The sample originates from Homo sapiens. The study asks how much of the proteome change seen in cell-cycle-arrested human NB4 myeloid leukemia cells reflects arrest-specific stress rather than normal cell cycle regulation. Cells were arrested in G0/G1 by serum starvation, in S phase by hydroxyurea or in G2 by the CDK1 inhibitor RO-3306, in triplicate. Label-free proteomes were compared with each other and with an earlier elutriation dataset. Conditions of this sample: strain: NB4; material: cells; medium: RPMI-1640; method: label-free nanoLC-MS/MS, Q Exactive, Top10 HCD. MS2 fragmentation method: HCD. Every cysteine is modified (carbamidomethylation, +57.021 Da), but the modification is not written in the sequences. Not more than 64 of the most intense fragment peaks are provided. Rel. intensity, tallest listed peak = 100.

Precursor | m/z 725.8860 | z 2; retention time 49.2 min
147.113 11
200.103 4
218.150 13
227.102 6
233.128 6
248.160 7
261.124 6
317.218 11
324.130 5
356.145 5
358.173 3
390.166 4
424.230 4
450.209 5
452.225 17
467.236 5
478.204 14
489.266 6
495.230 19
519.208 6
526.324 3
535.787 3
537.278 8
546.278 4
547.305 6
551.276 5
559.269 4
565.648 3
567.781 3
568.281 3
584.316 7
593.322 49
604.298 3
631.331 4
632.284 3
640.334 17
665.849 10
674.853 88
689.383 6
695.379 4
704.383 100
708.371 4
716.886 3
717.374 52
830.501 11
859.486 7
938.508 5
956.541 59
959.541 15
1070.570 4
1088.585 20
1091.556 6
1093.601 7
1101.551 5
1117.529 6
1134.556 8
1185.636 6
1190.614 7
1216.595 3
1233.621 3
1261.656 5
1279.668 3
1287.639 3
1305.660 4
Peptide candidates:
* [Carbamyl]-KGEHPGLSIGDVAK (confidence 99%)
Modifications: carbamylation on the N-terminus
Elemental formula: C62H103N19O21
Calculated mass: 1449.7576 Da
Mass error: -0.1 ppm
Matched intensity: 40%
Backbone bonds with an ion: 9 of 13
Neutral mass: 1449.757 Da
Labelled peaks:
y1	147.11
y2	218.15
y3	317.22
internal GEH	324.13
b3	358.17
a4	467.24
b4-NH3	478.20
y5	489.27
b4	495.23
y11^2	547.31
b11-NH3^2	559.27
b11^2	567.78
b11^2+i	568.28
y13-H2O^2	631.33
b6-NH3	632.28
y13^2	640.33
y7	689.38
p-H2O^2	716.89
p-NH3^2	717.37
y9	859.49
y10	956.54
y11	1093.60
b11-NH3	1117.53
b11	1134.56
b12-NH3	1216.60
b12	1233.62
y13-H2O	1261.66
y13	1279.67
b13-NH3	1287.64